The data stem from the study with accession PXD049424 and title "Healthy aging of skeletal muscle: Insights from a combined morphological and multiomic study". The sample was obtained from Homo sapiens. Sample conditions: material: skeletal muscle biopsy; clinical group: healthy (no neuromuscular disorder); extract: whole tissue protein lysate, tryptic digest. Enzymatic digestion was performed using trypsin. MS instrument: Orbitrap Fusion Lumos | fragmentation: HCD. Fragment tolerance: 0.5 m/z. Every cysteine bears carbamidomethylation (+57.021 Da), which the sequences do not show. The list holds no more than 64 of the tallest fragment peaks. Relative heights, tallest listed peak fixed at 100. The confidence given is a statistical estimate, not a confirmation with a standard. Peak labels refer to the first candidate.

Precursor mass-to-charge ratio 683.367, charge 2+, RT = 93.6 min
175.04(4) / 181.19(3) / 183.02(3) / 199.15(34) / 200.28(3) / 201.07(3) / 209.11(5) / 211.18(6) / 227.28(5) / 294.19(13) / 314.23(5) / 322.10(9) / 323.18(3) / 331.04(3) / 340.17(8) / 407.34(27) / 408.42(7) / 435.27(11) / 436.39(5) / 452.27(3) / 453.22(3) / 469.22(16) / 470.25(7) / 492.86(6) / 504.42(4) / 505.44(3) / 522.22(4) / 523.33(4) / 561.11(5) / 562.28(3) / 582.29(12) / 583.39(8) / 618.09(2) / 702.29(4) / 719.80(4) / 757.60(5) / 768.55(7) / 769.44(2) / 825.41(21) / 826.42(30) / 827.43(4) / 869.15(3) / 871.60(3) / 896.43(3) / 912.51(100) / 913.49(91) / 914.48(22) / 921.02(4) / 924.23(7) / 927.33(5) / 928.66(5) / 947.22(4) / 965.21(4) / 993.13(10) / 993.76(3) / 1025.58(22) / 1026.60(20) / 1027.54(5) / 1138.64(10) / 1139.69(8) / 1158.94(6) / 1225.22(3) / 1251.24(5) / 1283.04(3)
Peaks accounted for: 175.04 [y1], 199.15 [a2], 209.11 [b2-H2O], 322.10 [y2 or b3-H2O], 340.17 [b3], 435.27 [b4-H2O], 452.27 [y3-NH3], 453.22 [b4], 469.22 [y3], 470.25 [y3 13C], 522.22 [b5-H2O], 582.29 [y4], 768.55 [y5], 769.44 [y5 13C], 825.41 [y6], 896.43 [b8], 912.51 [y7], 1025.58 [y8], 1138.64 [y9], 1139.69 [y9 13C]
Possible peptides:
  EPLISGWLFFR picked at isotope +1: 0.65
  other: 0.35